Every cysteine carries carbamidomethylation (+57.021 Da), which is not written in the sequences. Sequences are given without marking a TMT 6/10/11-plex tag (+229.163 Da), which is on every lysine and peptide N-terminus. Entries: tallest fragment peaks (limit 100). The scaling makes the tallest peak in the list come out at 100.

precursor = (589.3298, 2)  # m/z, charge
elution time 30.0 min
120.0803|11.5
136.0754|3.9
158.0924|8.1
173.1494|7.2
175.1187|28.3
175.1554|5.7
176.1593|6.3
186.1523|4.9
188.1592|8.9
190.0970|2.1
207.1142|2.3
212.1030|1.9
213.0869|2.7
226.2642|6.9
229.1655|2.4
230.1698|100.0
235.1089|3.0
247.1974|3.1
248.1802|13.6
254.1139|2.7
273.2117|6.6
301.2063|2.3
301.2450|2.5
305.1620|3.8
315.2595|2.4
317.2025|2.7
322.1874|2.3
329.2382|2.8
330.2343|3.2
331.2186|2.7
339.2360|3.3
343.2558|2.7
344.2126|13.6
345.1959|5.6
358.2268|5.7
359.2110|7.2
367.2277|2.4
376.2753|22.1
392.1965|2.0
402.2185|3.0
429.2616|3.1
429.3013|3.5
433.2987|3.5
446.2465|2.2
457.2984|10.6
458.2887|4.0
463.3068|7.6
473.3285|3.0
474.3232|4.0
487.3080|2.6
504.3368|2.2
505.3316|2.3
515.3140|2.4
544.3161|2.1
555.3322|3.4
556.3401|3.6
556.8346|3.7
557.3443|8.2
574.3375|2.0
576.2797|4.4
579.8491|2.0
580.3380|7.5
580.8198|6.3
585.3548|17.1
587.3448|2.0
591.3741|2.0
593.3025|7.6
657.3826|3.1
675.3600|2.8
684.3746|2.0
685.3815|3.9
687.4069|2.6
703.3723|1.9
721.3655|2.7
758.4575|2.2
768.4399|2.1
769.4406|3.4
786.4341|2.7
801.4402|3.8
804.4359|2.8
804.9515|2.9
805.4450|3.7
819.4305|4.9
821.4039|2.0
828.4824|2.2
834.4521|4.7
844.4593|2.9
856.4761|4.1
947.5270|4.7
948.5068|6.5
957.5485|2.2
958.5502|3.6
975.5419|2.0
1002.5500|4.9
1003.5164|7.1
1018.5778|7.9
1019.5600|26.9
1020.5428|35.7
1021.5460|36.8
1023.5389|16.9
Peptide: NIQPSSFR
Assignment confidence: fairly confident
PTMs: only the fixed ones
Chemical formula: C49[13C]4H85N14[15N]O15
Error: -0.3 ppm
Backbone bonds with an ion: 6 of 7
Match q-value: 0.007
Residues the ladder does not order: P4-S5
Labelled peaks: 175.1187 = y1, 322.1874 = y2, 593.3025 = y5, 721.3655 = y6, 834.4521 = y7, 344.2126 = b1, 457.2984 = b2, 585.3548 = b3, 769.4406 = b5, 856.4761 = b6, 158.0924 = y1-NH3, 305.1620 = y2-NH3, 392.1965 = y3-NH3, 576.2797 = y5-NH3, 429.3013 = a2, 828.4824 = a6, 580.8198 = parent-NH3 2+, 120.0803 = imm(F), 230.1698 = whole tag

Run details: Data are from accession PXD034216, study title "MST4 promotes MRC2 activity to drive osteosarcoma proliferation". Organism(s): Homo sapiens. Experimental condition: strain: SaOS-2; material: osteosarcoma cells; tmt mix: MST4 overexpression and empty vector control, three replicates each. Protease: trypsin. Instrument and fragmentation method: Orbitrap Fusion, HCD.